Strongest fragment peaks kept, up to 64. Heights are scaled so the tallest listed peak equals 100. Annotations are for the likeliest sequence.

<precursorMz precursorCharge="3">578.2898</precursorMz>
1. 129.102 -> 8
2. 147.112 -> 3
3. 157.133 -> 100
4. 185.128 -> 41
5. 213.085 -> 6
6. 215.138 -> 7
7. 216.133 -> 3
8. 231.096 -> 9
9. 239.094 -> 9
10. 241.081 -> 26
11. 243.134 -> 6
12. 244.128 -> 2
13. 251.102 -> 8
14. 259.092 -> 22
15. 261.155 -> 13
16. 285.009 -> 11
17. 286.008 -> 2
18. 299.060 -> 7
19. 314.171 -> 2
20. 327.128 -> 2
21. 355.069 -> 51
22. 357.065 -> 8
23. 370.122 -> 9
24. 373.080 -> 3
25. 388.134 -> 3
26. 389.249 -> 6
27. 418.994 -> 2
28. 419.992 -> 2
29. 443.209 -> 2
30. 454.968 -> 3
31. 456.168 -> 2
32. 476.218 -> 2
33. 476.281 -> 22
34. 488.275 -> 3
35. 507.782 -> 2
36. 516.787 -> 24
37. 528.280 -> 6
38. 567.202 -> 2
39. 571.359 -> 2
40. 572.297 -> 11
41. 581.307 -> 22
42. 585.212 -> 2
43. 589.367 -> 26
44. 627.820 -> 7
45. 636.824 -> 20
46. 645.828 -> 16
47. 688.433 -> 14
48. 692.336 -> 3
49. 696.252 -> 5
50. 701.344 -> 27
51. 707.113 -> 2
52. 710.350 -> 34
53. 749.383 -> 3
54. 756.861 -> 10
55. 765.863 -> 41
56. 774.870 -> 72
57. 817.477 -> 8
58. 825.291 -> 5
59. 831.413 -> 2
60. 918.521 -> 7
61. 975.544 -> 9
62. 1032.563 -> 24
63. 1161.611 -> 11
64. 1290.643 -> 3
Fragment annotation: [(129.102, "y1-H2O"), (147.112, "y1"), (157.133, "a2"), (185.128, "b2"), (213.085, "TE-H2O internal"), (215.138, "LE-CO internal"), (216.133, "SK internal"), (231.096, "TE internal"), (241.081, "EE-H2O internal"), (243.134, "LE internal"), (244.128, "y2-NH3"), (259.092, "EE internal"), (261.155, "y2"), (314.171, "b3"), (370.122, "EEE-H2O internal"), (388.134, "EEE internal"), (389.249, "y3"), (443.209, "b4"), (476.281, "y4"), (488.275, "y9 2+"), (507.782, "y10-H2O 2+"), (516.787, "y10 2+"), (571.359, "y5-H2O"), (581.307, "y11 2+"), (589.367, "y5"), (636.824, "y12-H2O 2+"), (645.828, "y12 2+"), (688.433, "y6"), (701.344, "y13-H2O 2+"), (710.350, "y13 2+"), (765.863, "y14-H2O 2+"), (774.870, "y14 2+"), (817.477, "y7"), (831.413, "y15 2+"), (918.521, "y8"), (975.544, "y9"), (1032.563, "y10"), (1161.611, "y11"), (1290.643, "y12")]
Candidate sequences:
1) ALEEEEGGTEVLSKNK	0.99
PTMs: none
Elemental formula: C72H121N19O30
Calculated monoisotopic mass: 1731.8527 Da
Precursor mass error: -2.9 ppm
Bonds covered: 15 of 15
Protein: tRNA-dihydrouridine(16/17) synthase [NAD(P)(+)]-like (DUS1L, Q6P1R4)
Residues: 357-372
Organism: Homo sapiens
Neutral mass: 1731.848 Da
Residues the ladder does not order: none

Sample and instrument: The sample under study is from Homo sapiens. The proteins underwent trypsin digestion. Fragmentation was done with HCD.